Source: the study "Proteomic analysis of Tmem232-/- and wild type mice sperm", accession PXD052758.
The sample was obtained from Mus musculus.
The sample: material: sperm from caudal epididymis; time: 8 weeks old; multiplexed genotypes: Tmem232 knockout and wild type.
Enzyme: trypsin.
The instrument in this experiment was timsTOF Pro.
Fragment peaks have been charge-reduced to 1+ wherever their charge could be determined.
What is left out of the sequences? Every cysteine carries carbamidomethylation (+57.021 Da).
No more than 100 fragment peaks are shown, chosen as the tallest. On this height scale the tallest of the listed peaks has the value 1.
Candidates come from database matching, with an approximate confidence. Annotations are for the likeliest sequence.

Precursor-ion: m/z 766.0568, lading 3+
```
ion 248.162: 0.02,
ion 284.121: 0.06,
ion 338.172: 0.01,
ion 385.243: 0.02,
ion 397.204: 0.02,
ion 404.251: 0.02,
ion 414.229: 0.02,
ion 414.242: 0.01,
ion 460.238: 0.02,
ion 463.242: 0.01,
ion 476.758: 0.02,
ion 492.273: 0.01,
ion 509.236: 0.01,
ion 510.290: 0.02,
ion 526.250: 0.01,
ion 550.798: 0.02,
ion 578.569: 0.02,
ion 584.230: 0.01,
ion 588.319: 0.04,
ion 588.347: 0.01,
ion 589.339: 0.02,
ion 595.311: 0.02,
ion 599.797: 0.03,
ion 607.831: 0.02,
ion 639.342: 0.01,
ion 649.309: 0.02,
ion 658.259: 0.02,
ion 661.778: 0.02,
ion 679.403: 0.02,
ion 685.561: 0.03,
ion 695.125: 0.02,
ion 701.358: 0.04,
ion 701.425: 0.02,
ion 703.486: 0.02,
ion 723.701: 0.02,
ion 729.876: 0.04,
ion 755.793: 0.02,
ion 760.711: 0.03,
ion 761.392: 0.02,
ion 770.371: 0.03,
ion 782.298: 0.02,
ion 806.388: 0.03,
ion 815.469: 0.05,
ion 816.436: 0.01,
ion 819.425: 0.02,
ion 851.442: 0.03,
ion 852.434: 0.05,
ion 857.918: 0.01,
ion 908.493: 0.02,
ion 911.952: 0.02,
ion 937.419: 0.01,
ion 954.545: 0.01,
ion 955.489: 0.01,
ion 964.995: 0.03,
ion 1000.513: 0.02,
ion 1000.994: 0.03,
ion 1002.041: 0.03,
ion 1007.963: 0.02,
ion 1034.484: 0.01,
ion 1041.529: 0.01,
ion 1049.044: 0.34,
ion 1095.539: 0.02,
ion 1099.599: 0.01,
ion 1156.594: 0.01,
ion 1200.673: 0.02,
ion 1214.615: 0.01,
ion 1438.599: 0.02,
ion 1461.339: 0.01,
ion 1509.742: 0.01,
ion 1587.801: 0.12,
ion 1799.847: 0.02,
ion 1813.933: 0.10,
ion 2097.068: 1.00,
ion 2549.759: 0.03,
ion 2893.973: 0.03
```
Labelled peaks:
  248.162 y2
  404.251 y4
  476.758 y9++
  510.290 internal PADLL
  701.425 y7
  729.876 y13++
  815.469 y8
  964.995 y17++
  1000.513 y18++
  1049.044 y19++
  1099.599 y10
  1214.615 y11
  1587.801 y14
  1813.933 y16
  2097.068 y19
Match: AQPADLLEMLDFHNLPSGVTK, probability 99%
Elemental formula: C102H162N26O32S
Calculated mass: 2295.1569 Da
Precursor mass error: -3.6 ppm
Protein match: Collagen alpha-1(V) chain (Col5a1, O88207)
Protein positions: 37-57
Protein's organism: Mus musculus
Observed mass: 2295.149 Da